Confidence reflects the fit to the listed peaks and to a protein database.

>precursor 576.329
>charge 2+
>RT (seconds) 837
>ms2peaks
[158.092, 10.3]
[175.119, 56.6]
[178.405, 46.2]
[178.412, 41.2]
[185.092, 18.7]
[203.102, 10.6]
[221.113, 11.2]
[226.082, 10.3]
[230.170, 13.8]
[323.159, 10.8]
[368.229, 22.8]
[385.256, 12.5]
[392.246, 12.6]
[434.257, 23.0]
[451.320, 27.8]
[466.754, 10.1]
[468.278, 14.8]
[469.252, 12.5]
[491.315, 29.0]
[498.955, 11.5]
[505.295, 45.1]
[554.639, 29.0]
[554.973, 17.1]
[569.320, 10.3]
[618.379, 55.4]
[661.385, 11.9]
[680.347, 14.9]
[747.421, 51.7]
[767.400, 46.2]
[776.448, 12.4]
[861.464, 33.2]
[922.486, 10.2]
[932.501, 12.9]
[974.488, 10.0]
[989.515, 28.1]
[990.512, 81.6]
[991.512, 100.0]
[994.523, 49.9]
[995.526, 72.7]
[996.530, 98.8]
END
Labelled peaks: 175.119 -> y1+, 385.256 -> y3+, 468.278 -> b1+, 767.400 -> b4+, 158.092 -> y1-NH3+, 368.229 -> y3-NH3+
Best match: (tmtpro)-YQGNPLR
Confidence: fairly confident, 90%
Modified residues: a TMTpro tag on the N-terminus
Formula: C45[13C]7H83N13[15N]2O14
Calculated monoisotopic mass: 1150.6419 Da
Share of listed intensity explained: 14%
Cleavages seen: 3 of 6
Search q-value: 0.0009
Protein's organism: Homo sapiens
Observed mass: 1150.643 Da

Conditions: Organism(s): Homo sapiens. Sample conditions: strain: HCT116; material: cell lysate; extract: soluble fraction after 48-58 °C heat gradient; multiplexed treatments: water control, O-acetyl-ADP-ribose, ADP-ribose, nicotinamide, NAD, AMP (1 mM each). Proteins were proteolysed with trypsin. Acquisition details: instrument Orbitrap Fusion Lumos, fragmentation HCD.